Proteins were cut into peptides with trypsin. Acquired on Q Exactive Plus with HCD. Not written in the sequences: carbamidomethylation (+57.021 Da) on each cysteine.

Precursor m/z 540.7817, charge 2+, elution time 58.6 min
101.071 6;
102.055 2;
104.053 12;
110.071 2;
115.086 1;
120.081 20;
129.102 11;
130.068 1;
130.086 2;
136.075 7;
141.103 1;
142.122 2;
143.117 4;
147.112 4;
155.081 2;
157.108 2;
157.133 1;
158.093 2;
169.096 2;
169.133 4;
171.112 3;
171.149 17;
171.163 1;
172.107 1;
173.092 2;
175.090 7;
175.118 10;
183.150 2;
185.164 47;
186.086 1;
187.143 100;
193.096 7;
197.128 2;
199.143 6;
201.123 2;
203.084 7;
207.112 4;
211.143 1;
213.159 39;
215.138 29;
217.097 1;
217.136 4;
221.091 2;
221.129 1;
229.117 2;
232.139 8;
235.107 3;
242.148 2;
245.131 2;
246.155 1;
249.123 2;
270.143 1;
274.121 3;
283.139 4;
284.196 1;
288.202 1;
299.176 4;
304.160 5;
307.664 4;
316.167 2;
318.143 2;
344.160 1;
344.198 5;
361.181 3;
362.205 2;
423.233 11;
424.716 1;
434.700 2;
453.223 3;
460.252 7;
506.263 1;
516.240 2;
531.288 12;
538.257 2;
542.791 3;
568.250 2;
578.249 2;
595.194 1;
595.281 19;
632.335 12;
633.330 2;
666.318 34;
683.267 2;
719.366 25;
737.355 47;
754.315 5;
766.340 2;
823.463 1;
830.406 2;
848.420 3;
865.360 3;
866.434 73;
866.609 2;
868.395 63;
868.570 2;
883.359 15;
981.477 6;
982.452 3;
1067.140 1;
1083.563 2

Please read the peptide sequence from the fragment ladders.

Precursor m/z 540.7817, charge 2+, neutral mass 1079.549 Da.

From the C-terminus, the y series, with water plus one proton (19.018) as its origin:
y1 175.118: +156.100 = R
y3 423.233: +248.115 = possibly F + T (order not shown)
y4 538.257: +115.024 = D
y5 595.281: +57.024 = G
y6 666.318: +71.037 = A
y7 737.355: +71.037 = A
y8 868.395: +131.040 = M
y9 981.477: +113.082 = L/I
Last y ion to MH+: 99.08 = V

Beginning at a proton (1.007), read the b ions from the N-terminus:
b2 213.159: +212.152 = possibly L/I + V (order not shown)
b3 344.198: +131.039 = M

From these steps alone: VLMAAGD[248.115]R. Leu and Ile weigh the same, so both are written L.

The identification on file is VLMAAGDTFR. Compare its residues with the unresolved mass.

248.115 Da is TF, whose residues add up to 248.116.
Total: 1079.543 Da calculated, 1079.549 Da from the precursor.

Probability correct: 0.99
Assigned peaks: 104.053 imm M, 120.081 imm F, 157.108 y1-H2O, 158.093 y1-NH3, 175.118 y1, 185.164 a2, 213.159 b2, 274.121 internal MAA, 316.167 internal LMA, 344.198 b3, 423.233 y3, 434.700 y8(2+), 538.257 y4, 578.249 y5-NH3, 595.281 y5, 666.318 y6, 737.355 y7, 868.395 y8, 981.477 y9
Probably mixed in: VVEADDFMR/2 at m/z 541.25, with 199.143 b2, 453.223 y3, 568.250 y4, 754.315 y6, 883.359 y7